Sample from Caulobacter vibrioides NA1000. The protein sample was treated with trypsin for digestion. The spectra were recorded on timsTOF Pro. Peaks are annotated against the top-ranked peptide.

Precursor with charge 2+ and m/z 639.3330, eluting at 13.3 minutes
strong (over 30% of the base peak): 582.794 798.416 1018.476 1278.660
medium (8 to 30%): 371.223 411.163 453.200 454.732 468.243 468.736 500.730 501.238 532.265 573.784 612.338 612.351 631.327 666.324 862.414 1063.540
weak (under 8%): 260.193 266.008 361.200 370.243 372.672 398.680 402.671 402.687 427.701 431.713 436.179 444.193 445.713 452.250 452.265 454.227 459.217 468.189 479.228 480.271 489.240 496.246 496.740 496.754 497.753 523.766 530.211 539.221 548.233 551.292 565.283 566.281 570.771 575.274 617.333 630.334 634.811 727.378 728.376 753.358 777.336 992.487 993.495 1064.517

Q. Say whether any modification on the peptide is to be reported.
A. No.

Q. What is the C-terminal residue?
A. Lysine, symbol K.

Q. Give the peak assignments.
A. y2 = 260.193, y3-NH3 = 371.223, int(HADS) = 411.163, b9²⁺ = 445.713, int(DSHQ) = 468.189, y8²⁺ = 468.243, y9²⁺ = 496.754, b10-H2O²⁺ = 500.730, b10-NH3²⁺ = 501.238, y10-NH3²⁺ = 523.766, y10²⁺ = 532.265, b6 = 551.292, b11²⁺ = 566.281, y11-H2O²⁺ = 573.784, y11²⁺ = 582.794, y5 = 612.351, p-H2O²⁺ = 630.334, b7 = 666.324, y6 = 727.378, b8 = 753.358, y7 = 798.416, y9 = 992.487, b10 = 1018.476, y10 = 1063.540

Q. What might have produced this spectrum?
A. ITAGHADSHQLK
Reliability: almost certain, 99%
Close rivals: n/a

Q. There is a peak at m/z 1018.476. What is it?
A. m/z 1018.476 is due to b10, that is, the first 10 residues (ITAGHADSHQ), charge 1+.

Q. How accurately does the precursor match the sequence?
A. Expected m/z 639.3335; deviation -0.7 ppm.